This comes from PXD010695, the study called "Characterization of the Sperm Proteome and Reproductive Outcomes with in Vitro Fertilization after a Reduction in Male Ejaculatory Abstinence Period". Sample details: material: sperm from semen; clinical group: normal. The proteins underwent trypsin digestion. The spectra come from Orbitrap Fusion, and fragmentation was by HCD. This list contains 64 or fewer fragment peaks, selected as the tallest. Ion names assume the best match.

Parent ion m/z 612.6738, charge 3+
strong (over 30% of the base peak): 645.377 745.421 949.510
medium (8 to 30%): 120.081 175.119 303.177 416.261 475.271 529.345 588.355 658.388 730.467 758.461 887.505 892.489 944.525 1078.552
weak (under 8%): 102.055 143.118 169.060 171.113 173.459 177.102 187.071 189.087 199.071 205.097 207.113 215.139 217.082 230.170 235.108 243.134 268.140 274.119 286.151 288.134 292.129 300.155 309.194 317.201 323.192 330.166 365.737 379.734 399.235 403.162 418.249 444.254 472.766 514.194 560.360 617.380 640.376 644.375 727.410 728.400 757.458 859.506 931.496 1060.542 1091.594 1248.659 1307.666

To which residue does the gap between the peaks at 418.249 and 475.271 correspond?
Gap 57.022: glycine (G), residue mass 57.021.

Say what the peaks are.
imm E (102.055); imm F (120.081); int. GI-CO (143.118); int. EG-H2O (169.060); int. GI (171.113); y1 (175.119); int. GF-CO (177.102); int. EG (187.071); int. SE-CO (189.087); int. SE-H2O (199.071); int. GF (205.097); int. FS-CO (207.113); int. IE-CO (215.139); int. SE (217.082); cleaved tag (230.170); int. FS (235.108); int. IE (243.134); int. GFS-H2O (274.119); y2-NH3 (286.151); int. GFS (292.129); int. GIE (300.155); y2 (303.177); b1 (317.201); int. SEL (330.166); y3-NH3 (399.235); y3 (416.261); b2 (418.249); b3 (475.271); y4 (529.345); a4 (560.360); b4 (588.355); a5 (617.380); y5-H2O (640.376); b5 (645.377); y5 (658.388); y6-H2O (727.410); y6-NH3 (728.400); a6 (730.467); y6 (745.421); b6 (758.461); a7 (859.506); b7 (887.505); y7 (892.489); y8-H2O (931.496); b8 (944.525); y8 (949.510); y9-H2O (1060.542); y9 (1078.552); b9 (1091.594); y11 (1248.659); b11 (1307.666)

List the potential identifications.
{"(+229.16)-STGIGIEGFSELIQR": "99%"}

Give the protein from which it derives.
Polyunsaturated fatty acid lipoxygenase ALOX15B (ALOX15B, O15296), residues 430 to 444.